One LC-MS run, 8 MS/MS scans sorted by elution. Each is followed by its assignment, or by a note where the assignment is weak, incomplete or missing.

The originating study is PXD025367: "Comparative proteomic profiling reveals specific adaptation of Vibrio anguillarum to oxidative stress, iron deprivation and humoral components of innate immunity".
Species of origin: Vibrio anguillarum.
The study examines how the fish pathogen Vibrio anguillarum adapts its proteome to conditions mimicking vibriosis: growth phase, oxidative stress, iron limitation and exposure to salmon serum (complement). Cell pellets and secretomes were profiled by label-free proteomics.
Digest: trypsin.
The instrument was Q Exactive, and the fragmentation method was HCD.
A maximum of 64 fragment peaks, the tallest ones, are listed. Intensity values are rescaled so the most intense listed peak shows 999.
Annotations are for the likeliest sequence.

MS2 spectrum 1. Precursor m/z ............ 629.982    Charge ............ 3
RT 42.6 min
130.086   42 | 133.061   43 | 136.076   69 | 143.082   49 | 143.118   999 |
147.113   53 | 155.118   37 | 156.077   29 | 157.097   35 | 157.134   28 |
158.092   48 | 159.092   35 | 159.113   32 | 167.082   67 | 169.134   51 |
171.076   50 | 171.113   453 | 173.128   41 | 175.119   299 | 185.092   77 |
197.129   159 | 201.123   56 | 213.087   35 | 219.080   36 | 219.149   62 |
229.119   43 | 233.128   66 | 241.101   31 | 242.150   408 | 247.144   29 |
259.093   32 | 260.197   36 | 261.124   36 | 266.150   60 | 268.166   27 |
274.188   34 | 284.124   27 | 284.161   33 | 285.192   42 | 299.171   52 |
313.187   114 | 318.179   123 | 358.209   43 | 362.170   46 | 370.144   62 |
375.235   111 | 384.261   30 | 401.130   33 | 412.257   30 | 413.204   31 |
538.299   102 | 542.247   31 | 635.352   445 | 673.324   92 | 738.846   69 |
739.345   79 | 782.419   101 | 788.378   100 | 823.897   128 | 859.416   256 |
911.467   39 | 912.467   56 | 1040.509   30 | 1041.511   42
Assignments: 175.119: y(1) +R, 274.188: y(2) +V, 375.235: y(3) +T, 538.299: y(4) +Y, 635.352: y(5) +P, 318.179: y(5) 2+, 782.419: y(6) +F, 911.467: y(7) +E, 673.324: y(11) 2+, 738.846: y(12) 2+ +M, 788.378: y(13) 2+ +V, 823.897: y(14) 2+ +A, 859.416: y(15) 2+ +A, 171.113: b(2) +GI, 242.150: b(3) +A, 313.187: b(4) +A, 412.257: b(5) +V, 158.092: y(1)-NH3, 358.209: y(3)-NH3, 143.118: a(2), 285.192: a(4), 384.261: a(5), 143.082: int. AA, 157.097: int. PS-CO, 167.082: int. PS-H2O, 173.128: int. TV-CO, 185.092: int. PS, 201.123: int. TV, 233.128: int. PY-CO, 261.124: int. PY, 266.150: int. PSV-H2O, 284.161: int. PSV, 362.170: int. PYT, 136.076: imm. Y, 739.345: y(12) 2+ 13C
Proposed peptides:
#1 GIAAVMPSVEEFPYTVR and a sodium ion in place of a proton (+21.982 Da), position not fixed by the fragments, high

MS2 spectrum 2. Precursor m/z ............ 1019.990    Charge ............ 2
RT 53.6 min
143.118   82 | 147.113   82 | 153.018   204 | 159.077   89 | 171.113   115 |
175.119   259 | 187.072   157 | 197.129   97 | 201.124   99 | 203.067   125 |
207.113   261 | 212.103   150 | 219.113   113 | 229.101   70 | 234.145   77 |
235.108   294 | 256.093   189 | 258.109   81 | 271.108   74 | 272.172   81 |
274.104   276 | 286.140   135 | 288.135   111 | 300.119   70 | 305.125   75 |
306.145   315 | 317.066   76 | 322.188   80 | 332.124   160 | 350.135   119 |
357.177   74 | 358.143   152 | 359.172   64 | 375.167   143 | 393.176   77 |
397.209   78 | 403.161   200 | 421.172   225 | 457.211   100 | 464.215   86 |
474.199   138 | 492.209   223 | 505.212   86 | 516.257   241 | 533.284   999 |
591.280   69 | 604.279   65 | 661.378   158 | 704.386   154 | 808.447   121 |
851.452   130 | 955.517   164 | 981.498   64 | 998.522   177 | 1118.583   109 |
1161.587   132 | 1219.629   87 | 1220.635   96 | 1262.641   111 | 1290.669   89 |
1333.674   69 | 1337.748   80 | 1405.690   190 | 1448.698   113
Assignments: 175.119: y(1) +R, 322.188: y(2) +F, 533.284: y(4) +PN, 704.386: y(5) +K(+43.01), 851.452: y(6) +F, 998.522: y(7) +F, 1161.587: y(8) +Y, 1262.641: y(9) +T, 1333.674: y(10) +A, 1448.698: y(11) +D, 187.072: b(2) +AD, 274.104: b(3) +S, 421.172: b(4) +F, 492.209: b(5) +A, 591.280: b(6) +V, 516.257: y(4)-NH3, 981.498: y(7)-NH3, 256.093: b(3)-H2O, 403.161: b(4)-H2O, 474.199: b(5)-H2O, 159.077: a(2), 393.176: a(4), 464.215: a(5), 143.118: int. AV-CO, 171.113: int. AV, 203.067: int. DS, 207.113: int. SF-CO, 212.103: int. PN, 219.113: int. FA, 235.108: int. SF, 286.140: int. AVD, 288.135: int. SFA-H2O, 306.145: int. SFA, 332.124: int. DSF-H2O, 350.135: int. DSF, 357.177: int. AVDA, 359.172: int. PNF
Proposed peptides:
#1 ADSFAVDATYFFK(+43.01)PNFR, high

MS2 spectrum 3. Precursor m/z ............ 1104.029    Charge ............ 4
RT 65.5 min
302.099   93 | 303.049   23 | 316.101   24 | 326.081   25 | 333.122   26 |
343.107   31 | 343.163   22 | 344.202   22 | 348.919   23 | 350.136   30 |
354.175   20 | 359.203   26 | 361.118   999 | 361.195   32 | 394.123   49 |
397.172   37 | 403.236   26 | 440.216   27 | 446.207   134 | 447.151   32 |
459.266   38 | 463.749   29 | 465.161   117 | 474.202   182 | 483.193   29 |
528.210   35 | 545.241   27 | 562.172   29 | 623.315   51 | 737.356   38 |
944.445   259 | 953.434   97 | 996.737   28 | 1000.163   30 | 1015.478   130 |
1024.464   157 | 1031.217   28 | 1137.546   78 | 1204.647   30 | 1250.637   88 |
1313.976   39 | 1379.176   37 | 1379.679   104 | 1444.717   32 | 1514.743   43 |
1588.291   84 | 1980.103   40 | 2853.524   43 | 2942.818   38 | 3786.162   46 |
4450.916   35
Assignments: 359.203: y(3) +SPR, 623.315: y(5) +YT, 737.356: y(6) +N, 953.434: y(8) +SE, 1024.464: y(9) +A, 1137.546: y(10) +I, 1250.637: y(11) +L, 1379.679: y(12) +E, 1514.743: y(26) 2+, 1588.291: y(27) 2+ +F, 361.118: b(3) +DMN, 474.202: b(4) +I, 545.241: b(5) +A, 343.107: b(3)-H2O, 528.210: b(5)-NH3, 333.122: a(3), 446.207: a(4), 302.099: int. DAD, 350.136: int. ADY, 394.123: int. DYD, 403.236: int. LFAA, 465.161: int. ADYD
Proposed peptides:
#1 DMNIADYDADLFAAIQEETLRQ(+0.98)EEHIELIASENYTSPR via the M+1 peak, very low
#2 DMNIADYDADLFAAIQ(+0.98)EETLRQEEHIELIASENYTSPR via the M+1 peak, very low
#3 DMNIADYDADLFAAIQEETLRQEEHIELIASENYTSPR via the M+2 peak, very low
A deamidated peptide is hard to tell from a heavier isotope of the unmodified one.

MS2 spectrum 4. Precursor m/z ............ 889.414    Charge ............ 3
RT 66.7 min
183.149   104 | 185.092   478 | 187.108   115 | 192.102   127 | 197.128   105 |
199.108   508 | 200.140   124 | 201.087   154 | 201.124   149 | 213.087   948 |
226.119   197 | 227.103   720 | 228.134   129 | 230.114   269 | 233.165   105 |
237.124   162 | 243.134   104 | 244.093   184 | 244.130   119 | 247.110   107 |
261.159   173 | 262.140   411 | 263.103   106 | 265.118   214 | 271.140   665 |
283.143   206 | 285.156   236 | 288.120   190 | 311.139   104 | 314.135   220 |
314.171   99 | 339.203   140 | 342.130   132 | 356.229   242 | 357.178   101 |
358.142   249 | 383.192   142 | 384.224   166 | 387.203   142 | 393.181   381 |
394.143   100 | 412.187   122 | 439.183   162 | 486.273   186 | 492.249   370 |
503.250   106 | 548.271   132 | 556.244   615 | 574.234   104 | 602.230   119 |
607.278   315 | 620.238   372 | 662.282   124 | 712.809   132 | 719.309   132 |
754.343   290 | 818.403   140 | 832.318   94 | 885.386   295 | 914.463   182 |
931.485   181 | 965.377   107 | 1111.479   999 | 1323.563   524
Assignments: 262.140: y(2) +DK, 393.181: y(3) +M, 492.249: y(4) +V, 607.278: y(5) +D, 754.343: y(6) +F, 885.386: y(7) +M, 1111.479: y(9) +PE, 556.244: y(9) 2+, 1323.563: y(11) +PD, 662.282: y(11) 2+, 712.809: y(12) 2+ +T, 271.140: b(3) +VGN, 384.224: b(4) +L, 818.403: b(8), 931.485: b(9) +L, 244.130: y(2)-H2O, 914.463: b(9)-NH3, 356.229: a(4), 285.156: int. GNL, 288.120: int. SAE, 314.135: int. TPD, 314.171: int. AEL, 342.130: int. DPE, 358.142: int. PEM, 394.143: int. MFD, 412.187: int. FYT, 439.183: int. PDPE, 620.238: int. PEMFD, 719.309: int. PEMFDV
Proposed peptides:
#1 VGNLFSAELFYTPDPEMFDVMDK via the M+1 peak, very high

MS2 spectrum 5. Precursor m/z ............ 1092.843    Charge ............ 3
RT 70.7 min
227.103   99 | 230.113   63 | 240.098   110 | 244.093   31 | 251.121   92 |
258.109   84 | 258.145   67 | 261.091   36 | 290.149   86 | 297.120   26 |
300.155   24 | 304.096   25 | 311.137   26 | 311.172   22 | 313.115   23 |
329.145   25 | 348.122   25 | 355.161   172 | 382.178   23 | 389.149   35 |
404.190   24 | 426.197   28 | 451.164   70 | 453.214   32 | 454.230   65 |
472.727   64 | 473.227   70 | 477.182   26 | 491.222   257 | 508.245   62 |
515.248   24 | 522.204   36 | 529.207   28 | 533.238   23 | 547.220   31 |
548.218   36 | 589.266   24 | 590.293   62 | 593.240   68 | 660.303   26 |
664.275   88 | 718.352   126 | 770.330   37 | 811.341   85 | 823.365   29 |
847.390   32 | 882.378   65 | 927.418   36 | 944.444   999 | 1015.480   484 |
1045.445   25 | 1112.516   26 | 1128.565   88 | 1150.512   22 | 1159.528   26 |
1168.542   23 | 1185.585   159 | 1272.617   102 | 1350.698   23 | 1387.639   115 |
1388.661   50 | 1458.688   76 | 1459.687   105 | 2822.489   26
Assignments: 290.149: y(2) +DR, 404.190: y(3) +N, 491.222: y(4) +S, 590.293: y(5) +V, 718.352: y(6) +Q, 847.390: y(7) +E, 944.444: y(8) +P, 472.727: y(8) 2+, 1015.480: y(9) +A, 508.245: y(9) 2+, 1128.565: y(10) +L, 1185.585: y(11) +G, 1272.617: y(12) +S, 1387.639: y(13) +D, 1458.688: y(14) +A, 451.164: b(4), 522.204: b(5) +A, 593.240: b(6) +A, 664.275: b(7) +A, 811.341: b(8) +F, 882.378: b(9) +A, 1045.445: b(10) +Y, 927.418: y(8)-NH3, 251.121: a(2), 227.103: int. PE, 230.113: int. EQ-CO, 240.098: int. EQ-H2O, 244.093: int. GDA, 258.109: int. EQ, 258.145: int. SGL, 261.091: int. ME, 300.155: int. IAD, 304.096: int. MGD, 311.137: int. EQA-H2O, 329.145: int. EQA, 348.122: int. SME, 355.161: int. PEQ, 382.178: int. FAY, 389.149: int. MEQ, 426.197: int. APEQ, 453.214: int. AFAY, 454.230: int. PEQV, 473.227: y(8) 2+ 13C, 1459.687: y(14) 13C
Proposed peptides:
#1 FMGDAAAFAYLSMEQAIADSGLAPEQVSNDR via the M+1 peak, very high

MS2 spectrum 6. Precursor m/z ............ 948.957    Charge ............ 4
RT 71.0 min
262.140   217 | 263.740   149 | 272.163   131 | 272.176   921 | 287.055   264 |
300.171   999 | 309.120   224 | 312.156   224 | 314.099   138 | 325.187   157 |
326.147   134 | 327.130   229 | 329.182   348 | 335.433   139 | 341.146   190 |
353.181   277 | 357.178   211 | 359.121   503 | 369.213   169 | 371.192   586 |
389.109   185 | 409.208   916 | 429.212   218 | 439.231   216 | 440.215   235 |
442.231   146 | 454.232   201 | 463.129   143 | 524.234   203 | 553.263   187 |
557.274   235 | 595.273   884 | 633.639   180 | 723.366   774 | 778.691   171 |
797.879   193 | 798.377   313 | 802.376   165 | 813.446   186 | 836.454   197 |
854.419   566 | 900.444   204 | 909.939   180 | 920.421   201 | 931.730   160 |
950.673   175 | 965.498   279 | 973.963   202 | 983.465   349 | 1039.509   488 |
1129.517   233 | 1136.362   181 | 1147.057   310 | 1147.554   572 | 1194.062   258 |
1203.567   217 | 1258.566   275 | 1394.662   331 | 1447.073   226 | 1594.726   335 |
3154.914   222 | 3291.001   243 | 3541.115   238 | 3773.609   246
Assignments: 262.140: y(2) +DK, 409.208: y(3) +F, 524.234: y(4) +D, 595.273: y(5) +A, 723.366: y(6) +K, 836.454: y(7) +L, 965.498: y(8) +E, 1394.662: y(11) +QWD, 1594.726: y(13) +AE, 797.879: y(13) 2+, 854.419: y(14) 2+ +L, 1039.509: y(17) 2+ +LEQ, 1147.057: y(19) 2+ +SQ, 300.171: b(2) +WL, 429.212: b(3) +E, 557.274: b(4) +Q, 900.444: b(7) +TLE, 1129.517: b(9) +ND, 1258.566: b(10) +E, 353.181: y(6)-H2O 2+, 909.939: y(15)-NH3 2+, 973.963: y(16)-H2O 2+, 272.176: a(2), 329.182: int. LQS, 357.178: int. LEN, 359.121: int. END, 371.192: int. LEQ, 442.231: int. EQLA, 798.377: y(13) 2+ 13C, 1147.554: y(19) 2+ 13C
Proposed peptides:
#1 WLEQTLENDELQSQLEQLAEQWDELKADFDK via the M+1 peak, high

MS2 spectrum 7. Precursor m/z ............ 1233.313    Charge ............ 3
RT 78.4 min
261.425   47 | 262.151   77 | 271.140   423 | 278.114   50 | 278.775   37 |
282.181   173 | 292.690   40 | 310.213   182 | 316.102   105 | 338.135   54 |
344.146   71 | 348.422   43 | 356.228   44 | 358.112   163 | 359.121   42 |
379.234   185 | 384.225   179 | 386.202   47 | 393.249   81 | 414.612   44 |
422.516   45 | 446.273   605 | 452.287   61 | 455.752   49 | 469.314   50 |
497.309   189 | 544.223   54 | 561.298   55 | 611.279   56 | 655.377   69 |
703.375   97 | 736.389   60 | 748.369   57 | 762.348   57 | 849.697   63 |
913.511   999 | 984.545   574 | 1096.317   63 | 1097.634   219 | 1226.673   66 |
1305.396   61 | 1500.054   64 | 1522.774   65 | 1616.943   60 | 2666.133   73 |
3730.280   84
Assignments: 262.151: y(2) +SR, 446.273: y(4) +AL, 561.298: y(5) +D, 703.375: y(7) +AA, 913.511: y(9) +PI, 984.545: y(10) +A, 1097.634: y(11) +L, 1226.673: y(12) +E, 271.140: b(3) +AAQ, 384.225: b(4) +L, 497.309: b(5) +L, 655.377: b(7) +GT, 356.228: a(4), 469.314: a(5), 278.114: int. YN, 282.181: int. LAP, 310.213: int. PLV, 344.146: int. LDD
Proposed peptides:
#1 AAQLLGTMQGGYNIEPLVSLLDDAELAPIAADALSR via the M+1 peak, moderate
#2 AAQLLGTMQGGYN(+0.98)IEPLVSLLDDAELAPIAADALSR, very low
A deamidated peptide is hard to tell from a heavier isotope of the unmodified one.

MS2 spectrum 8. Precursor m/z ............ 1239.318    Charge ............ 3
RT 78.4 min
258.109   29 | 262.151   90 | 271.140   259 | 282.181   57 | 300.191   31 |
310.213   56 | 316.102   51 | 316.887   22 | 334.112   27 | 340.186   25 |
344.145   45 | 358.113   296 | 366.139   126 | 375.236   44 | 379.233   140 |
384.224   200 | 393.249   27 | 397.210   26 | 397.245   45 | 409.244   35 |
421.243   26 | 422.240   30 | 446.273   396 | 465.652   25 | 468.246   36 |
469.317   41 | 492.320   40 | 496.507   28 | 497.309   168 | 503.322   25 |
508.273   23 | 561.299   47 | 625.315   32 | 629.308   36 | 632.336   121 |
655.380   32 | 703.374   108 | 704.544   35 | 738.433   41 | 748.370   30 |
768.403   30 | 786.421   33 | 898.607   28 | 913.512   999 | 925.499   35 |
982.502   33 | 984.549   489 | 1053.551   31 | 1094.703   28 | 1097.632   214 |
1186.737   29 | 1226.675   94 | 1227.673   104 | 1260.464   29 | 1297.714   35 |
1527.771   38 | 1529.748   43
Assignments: 262.151: y(2) +SR, 375.236: y(3) +L, 446.273: y(4) +A, 561.299: y(5) +D, 632.336: y(6) +A, 703.374: y(7) +A, 913.512: y(9) +PI, 984.549: y(10) +A, 1097.632: y(11) +L, 1226.675: y(12) +E, 1297.714: y(13) +A, 1527.771: y(15) +DD, 271.140: b(3) +AAQ, 384.224: b(4) +L, 497.309: b(5) +L, 655.380: b(7) +GT, 469.317: a(5), 258.109: int. AAD, 282.181: int. LAP, 300.191: int. LVS, 310.213: int. PLV, 340.186: int. IEP, 344.145: int. LDD, 397.245: int. PLVS, 468.246: int. PIAAD, 1227.673: y(12) 13C
Proposed peptides:
#1 AAQLLGTM(+15.99)QGGYNIEPLVSLLDDAELAPIAADALSR via the M+3 peak, moderate
#2 AAQLLGTMQGGYNIEP(+15.99)LVSLLDDAELAPIAADALSR via the M+3 peak, very low
The fragments leave the site open.